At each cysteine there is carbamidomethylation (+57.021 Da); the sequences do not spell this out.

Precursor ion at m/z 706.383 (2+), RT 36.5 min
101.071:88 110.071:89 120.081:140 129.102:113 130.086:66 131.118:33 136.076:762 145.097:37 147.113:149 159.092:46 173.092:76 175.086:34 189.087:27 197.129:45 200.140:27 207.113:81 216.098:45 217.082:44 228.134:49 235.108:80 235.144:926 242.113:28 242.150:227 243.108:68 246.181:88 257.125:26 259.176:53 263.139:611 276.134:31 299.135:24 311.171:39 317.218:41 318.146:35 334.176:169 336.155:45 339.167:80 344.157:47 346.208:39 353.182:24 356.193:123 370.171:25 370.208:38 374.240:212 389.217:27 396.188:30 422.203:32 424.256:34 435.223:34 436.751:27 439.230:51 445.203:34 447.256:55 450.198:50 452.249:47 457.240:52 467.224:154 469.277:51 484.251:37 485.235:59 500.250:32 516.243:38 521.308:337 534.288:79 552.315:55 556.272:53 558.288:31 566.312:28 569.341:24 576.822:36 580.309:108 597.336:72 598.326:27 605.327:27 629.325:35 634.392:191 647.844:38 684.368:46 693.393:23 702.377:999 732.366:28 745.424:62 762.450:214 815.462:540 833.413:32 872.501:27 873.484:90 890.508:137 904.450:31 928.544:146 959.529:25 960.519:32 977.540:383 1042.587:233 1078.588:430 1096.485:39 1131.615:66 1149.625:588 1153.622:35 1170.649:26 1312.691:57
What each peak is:
y1: 147.113
y2: 246.181
y3: 317.218
y4: 374.240
y5: 521.308
y6: 634.392
y7: 762.450
y8: 890.508
y9: 977.540
y10: 1078.588
y11: 1149.625
y12: 1312.691
b2: 263.139
b3: 334.176
b4: 435.223
y1-H2O: 129.102
y1-NH3: 130.086
y7-NH3: 745.424
y8-NH3: 873.484
y9-H2O: 959.529
y9-NH3: 960.519
y11-H2O: 1131.615
y11-H2O(2+): 566.312
y12-H2O(2+): 647.844
a2: 235.144
int(AT-CO): 145.097
int(AT): 173.092
int(TS): 189.087
int(YA-CO): 207.113
int(SQ): 216.098
int(GAV): 228.134
int(YA): 235.108
int(QI): 242.150
int(QQ): 257.125
int(FGA): 276.134
int(YAT-H2O): 318.146
int(YAT): 336.155
int(SQQ): 344.157
int(QQI): 370.208
int(QIF): 389.217
int(TSQQ): 445.203
int(SQQI): 457.240
Imm-Q: 101.071
Imm-F: 120.081
Imm-Y: 136.076
Proposed peptides:
  VYATSQQIFGAVK: 99%
PTMs: none
Calculated mass: 1410.7507 Da
Cleavages seen: 12 of 12
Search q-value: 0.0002
Source protein: MICOS complex subunit MIC27 (APOOL, Q6UXV4)
Measured neutral mass: 1410.751 Da
Order not fixed by the main ion series: none

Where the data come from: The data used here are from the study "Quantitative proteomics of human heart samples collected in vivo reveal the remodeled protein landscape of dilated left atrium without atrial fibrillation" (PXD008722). Material from Homo sapiens was analysed. Sample details: material: right atrium biopsy; clinical group: mitral valve regurgitation; fraction: 5. Digestion: trypsin. Mass spectrometer: Q Exactive. Fragmentation method: HCD.